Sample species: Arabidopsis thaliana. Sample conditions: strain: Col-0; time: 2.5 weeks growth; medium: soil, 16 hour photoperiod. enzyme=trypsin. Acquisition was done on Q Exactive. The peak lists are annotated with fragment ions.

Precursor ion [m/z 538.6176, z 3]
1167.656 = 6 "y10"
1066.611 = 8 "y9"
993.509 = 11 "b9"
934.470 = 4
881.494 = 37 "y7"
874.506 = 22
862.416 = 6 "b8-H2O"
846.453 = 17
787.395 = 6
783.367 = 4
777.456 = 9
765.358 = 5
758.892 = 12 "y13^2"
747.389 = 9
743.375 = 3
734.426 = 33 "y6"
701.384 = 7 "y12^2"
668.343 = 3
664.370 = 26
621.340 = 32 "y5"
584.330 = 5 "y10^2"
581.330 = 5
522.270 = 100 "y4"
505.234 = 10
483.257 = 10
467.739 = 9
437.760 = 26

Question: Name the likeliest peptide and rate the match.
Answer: PDSFTGKFLVPSYR, probable

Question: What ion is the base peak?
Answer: The ion y4 accounts for m/z 522.270: the last 4 residues (PSYR), charge 1+.